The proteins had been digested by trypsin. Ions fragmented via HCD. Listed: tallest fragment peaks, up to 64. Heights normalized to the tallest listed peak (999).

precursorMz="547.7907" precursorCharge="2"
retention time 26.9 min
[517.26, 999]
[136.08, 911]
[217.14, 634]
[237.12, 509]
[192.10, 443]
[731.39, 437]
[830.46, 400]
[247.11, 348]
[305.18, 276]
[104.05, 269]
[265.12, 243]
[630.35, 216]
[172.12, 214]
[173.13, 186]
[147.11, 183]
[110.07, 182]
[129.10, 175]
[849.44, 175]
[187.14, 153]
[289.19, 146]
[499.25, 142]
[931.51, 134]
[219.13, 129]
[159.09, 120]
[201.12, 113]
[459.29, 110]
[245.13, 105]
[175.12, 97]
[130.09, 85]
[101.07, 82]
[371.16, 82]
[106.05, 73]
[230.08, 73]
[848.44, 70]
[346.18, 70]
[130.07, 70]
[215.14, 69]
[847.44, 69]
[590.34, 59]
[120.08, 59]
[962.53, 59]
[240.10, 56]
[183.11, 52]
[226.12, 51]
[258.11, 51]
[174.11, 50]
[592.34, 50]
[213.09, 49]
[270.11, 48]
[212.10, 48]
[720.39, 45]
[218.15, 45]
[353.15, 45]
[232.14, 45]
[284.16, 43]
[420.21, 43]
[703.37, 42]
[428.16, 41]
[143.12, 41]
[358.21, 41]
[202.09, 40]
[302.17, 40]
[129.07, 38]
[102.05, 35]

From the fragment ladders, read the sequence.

The precursor is at m/z 547.7907, its charge is 2+, and its neutral mass is 1093.567 Da.

y series (read from the C-terminus; start 19.018, water plus a proton):
y1 147.11: +128.09 = K
y3 305.18: +158.07 = a gap (could be A + S, or G + T, in either order)
y4 420.21: +115.03 = D
y5 517.26: +97.05 = P
y6 630.35: +113.09 = L/I
y7 731.39: +101.04 = T
y8 830.46: +99.07 = V
y9 931.51: +101.05 = T
Last y -> MH+ (whole peptide): 163.06 = Y

Together the steps give YTVTLPD(158.07 Da)K, with each open stretch written as its mass. L stands for leucine or isoleucine, which have the same mass.

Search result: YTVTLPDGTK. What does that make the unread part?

The gap of 158.07 is GT, calculated 158.069.
Its calculated mass is 1093.566 Da, and the precursor gives 1093.567.

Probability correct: 99%
Fragment assignments: 129.10 (y1-H2O) | 130.09 (y1-NH3) | 136.08 (imm Y) | 147.11 (y1) | 173.13 (int. TV-CO) | 183.11 (int. TV-H2O) | 187.14 (int. TL-CO) | 201.12 (int. TV) | 213.09 (int. PD) | 215.14 (int. TL) | 237.12 (a2) | 247.11 (b2-H2O) | 265.12 (b2) | 270.11 (int. PDG) | 284.16 (int. TVT-H2O) | 302.17 (int. TVT) | 305.18 (y3) | 346.18 (b3-H2O) | 371.16 (int. PDGT) | 420.21 (y4) | 499.25 (y5-H2O) | 517.26 (y5) | 630.35 (y6) | 731.39 (y7) | 830.46 (y8) | 931.51 (y9)